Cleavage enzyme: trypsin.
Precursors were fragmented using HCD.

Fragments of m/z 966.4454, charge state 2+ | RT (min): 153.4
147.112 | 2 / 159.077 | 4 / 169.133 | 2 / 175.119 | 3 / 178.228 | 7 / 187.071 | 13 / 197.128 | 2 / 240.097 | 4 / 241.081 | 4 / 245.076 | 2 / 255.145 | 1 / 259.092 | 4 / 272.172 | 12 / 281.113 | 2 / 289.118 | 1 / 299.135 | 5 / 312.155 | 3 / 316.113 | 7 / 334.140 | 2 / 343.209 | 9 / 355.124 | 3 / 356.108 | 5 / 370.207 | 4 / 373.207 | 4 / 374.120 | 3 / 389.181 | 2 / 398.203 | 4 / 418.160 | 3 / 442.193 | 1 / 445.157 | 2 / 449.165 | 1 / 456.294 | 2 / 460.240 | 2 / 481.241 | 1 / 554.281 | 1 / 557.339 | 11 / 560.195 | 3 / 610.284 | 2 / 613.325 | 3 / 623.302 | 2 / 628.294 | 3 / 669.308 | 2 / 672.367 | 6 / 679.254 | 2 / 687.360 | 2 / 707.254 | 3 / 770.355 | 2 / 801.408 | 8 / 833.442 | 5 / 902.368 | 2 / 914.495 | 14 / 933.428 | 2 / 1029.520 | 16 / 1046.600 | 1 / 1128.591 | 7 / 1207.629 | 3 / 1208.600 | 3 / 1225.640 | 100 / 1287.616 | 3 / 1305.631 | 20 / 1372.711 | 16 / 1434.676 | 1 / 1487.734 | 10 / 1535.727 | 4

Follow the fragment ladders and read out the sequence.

A precursor at m/z 966.4454 with charge 2+ means a neutral mass of 1930.876 Da.

We read the y series from the C-terminus, starting from water plus a proton (19.018):
y1 175.119: +156.101 = R
y2 272.172: +97.053 = P
y3 343.209: +71.037 = A
y4 456.294: +113.085 = L/I
y5 557.339: +101.045 = T
y6 672.367: +115.028 = D
y7 801.408: +129.041 = E
y8 914.495: +113.087 = L/I
y9 1029.520: +115.025 = D
y10 1128.591: +99.071 = V
y11 1225.640: +97.049 = P
y12 1372.711: +147.071 = F
y13 1487.734: +115.023 = D
Difference between MH+ and the last y ion: 444.15 = unidentified residues

b series from the N-terminal end, starting value H+ (1.007):
b? 187.071: +186.064 = a mass that would fit W, or A + D, or E + G
b? 316.113: +129.042 = E
b? 445.157: +129.044 = tentatively E
b? 707.254: +262.097 = a mass that would fit C(+45.99) + L/I, or D + F, or M + M

From these steps alone: [186.064]E[129.044]DFPVDLEDTLAPR. Read L as L or I.

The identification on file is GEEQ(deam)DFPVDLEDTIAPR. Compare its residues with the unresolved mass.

- GE: calculated 186.064, observed 186.064
- Q(deam): calculated 129.043, observed 129.044
Its calculated mass is 1930.880 Da, and the precursor gives 1930.876.

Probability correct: 99%
Peak assignments: 175.12 [y1], 272.17 [y2], 343.21 [y3], 456.29 [y4], 557.34 [y5], 672.37 [y6], 801.41 [y7], 914.50 [y8], 1029.52 [y9], 1128.59 [y10], 1225.64 [y11], 613.33 [y11 2+], 1372.71 [y12], 1487.73 [y13], 187.07 [b2], 316.11 [b3], 445.16 [b4], 707.25 [b6], 255.15 [y2-NH3], 1207.63 [y11-H2O], 159.08 [a2], 679.25 [a6], 169.13 [PV-CO internal], 197.13 [PV internal], 241.08 [EE-H2O internal], 245.08 [Q(deam)D internal], 259.09 [EE internal], 312.16 [PVD internal], 356.11 [EQ(deam)D-H2O internal], 374.12 [EQ(deam)D internal], 554.28 [PVDLE internal], 669.31 [PVDLED internal]